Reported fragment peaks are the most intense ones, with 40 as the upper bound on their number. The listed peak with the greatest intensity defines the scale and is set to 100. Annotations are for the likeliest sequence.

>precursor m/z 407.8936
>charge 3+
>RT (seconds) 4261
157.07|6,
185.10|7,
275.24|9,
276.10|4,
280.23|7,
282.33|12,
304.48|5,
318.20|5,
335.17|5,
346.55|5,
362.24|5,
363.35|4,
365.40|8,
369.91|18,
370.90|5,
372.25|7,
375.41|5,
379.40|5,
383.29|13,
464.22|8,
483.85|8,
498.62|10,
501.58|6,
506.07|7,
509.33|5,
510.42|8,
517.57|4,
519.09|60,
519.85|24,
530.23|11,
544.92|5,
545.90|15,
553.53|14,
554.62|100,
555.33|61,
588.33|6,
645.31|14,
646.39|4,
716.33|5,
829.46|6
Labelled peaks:
157.07 a2
280.23 b6-18^2+
282.33 y2
383.29 y3
483.85 y8^2+
519.09 y9^2+ or b10^2+
530.23 y4
545.90 y10-18^2+
554.62 y10^2+
645.31 y5
646.39 y5 M+1
716.33 y6
829.46 y7
Best candidate: IAAHLADFTPR[Label:13C(6)15N(4)] (confidence 99%)
Theoretical neutral mass: 1220.6541 Da
Explained intensity: 51%
Bonds covered: 8 of 10
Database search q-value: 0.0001
Source protein: DnaJ homolog subfamily C member 13 (DNAJC13, O75165)
Neutral mass: 1220.659 Da
Order taken from the database: P10-R11

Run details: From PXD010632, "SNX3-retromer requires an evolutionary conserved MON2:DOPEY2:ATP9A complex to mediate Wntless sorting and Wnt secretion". Organism(s): Homo sapiens. Digestion enzyme: trypsin. Recorded with CID fragmentation (instrument: LTQ Orbitrap Velos). Fragment tolerance: 0.5 m/z.